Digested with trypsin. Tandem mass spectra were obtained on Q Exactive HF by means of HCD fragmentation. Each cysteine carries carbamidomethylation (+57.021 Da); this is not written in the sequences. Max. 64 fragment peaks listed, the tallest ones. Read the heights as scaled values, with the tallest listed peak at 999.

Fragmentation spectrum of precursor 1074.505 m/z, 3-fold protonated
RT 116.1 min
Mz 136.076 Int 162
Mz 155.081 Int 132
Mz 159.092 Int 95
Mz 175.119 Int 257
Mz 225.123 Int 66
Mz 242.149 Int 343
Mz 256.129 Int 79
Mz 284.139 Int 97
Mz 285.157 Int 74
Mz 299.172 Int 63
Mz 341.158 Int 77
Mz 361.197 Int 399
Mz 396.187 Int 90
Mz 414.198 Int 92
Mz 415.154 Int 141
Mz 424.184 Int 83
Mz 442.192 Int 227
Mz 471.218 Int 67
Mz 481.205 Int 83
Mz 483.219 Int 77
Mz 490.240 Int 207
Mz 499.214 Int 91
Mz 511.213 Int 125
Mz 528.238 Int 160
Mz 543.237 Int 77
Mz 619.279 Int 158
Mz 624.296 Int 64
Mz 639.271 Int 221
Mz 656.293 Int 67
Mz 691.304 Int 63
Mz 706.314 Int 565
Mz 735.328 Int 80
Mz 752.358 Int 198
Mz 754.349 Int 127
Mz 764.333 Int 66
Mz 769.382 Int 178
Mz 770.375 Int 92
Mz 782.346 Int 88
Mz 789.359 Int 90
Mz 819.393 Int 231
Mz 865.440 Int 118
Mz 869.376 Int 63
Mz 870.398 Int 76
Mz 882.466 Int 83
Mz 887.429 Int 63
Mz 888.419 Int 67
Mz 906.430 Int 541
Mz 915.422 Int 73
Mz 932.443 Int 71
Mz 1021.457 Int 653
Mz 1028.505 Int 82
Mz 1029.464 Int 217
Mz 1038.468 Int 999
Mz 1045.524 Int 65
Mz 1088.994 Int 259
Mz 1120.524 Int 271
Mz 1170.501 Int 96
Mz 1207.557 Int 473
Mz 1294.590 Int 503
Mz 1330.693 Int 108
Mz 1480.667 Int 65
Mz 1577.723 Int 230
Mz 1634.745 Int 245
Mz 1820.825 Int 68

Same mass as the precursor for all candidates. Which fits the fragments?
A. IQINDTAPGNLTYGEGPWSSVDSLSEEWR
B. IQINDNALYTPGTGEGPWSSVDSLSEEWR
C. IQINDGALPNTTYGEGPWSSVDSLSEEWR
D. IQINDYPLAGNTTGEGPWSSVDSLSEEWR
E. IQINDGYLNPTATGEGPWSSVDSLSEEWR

B
For the b and y ions, the match counts are 17 for A, 21 for B, 17 for C, 17 for D and 17 for E.

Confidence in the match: 99%
Ions assigned:
* 1038.468 = y19++
* 1021.457 = y8
* 706.314 = y5
* 906.430 = y7
* 1294.590 = y11
* 1207.557 = y10
* 361.197 = y2
* 242.149 = b2
* 1120.524 = y9
* 1088.994 = y20++
* 175.119 = y1
* 1634.745 = y14
* 819.393 = y6
* 1577.723 = y13
* 442.192 = internal-PGTGE
* 1029.464 = y19-H2O++
* 490.240 = y3
* 752.358 = b7-NH3
* 769.382 = b7
* 136.076 = imm. Y
* 619.279 = y4
* 415.154 = internal-NDNA
* 155.081 = internal-PG
* 865.440 = b8-NH3
* 284.139 = internal-PW
* 159.092 = imm. W
* 414.198 = internal-DNAL
* 499.214 = internal-PGTGEG
* 789.359 = y13++
* 882.466 = b8
* 1028.505 = b9-NH3
* 256.129 = internal-TPG
* 341.158 = internal-GPW
* 471.218 = internal-QIND
* 888.419 = y7-H2O
* 225.123 = b2-NH3
* 1480.667 = y12
* 1045.524 = b9
* 299.172 = internal-NAL